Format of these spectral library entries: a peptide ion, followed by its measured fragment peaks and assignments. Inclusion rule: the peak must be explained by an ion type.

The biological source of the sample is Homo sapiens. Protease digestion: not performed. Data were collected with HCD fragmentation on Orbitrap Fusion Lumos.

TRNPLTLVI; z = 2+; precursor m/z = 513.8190
132.102 123 <y1>
213.160 29 <y2-H2O>
215.139 30 <internal-LT>
231.170 151 <y2>
291.672 26 <b5^2>
333.190 148 <b6-H2O^2>
342.195 90 <b6^2>
372.199 34 <b3>
389.732 107 <b7-H2O^2>
398.737 50 <b7^2>
582.336 84 <b5>
665.373 260 <b6-H2O>
683.384 316 <b6>
768.473 177 <a7>
778.458 31 <b7-H2O>
796.468 999 <b7>
867.541 109 <a8>
895.536 243 <b8>
Probability: 0.99

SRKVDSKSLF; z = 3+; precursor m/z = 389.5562
120.081 999 <imm. F>
166.086 812 <y1>
173.128 150 <internal-SL-CO>
198.124 55 <internal-SK-H2O>
201.124 62 <internal-SL>
216.134 144 <internal-SK>
227.114 151 <b2-NH3>
227.150 159 <b4-H2O^2>
236.156 96 <b4^2>
244.141 99 <b2>
293.669 105 <b5^2>
372.235 302 <b3>
392.227 103 <b7-H2O^2>
401.232 332 <b7^2>
435.741 139 <b8-H2O^2>
443.309 56 <a4>
444.749 446 <b8^2>
471.304 84 <b4>
501.290 138 <b9^2>
586.331 330 <b5>
655.352 104 <b6-H2O>
673.363 160 <b6>
696.356 67 <y6>
801.458 145 <b7>
870.479 61 <b8-H2O>
Probability: 0.99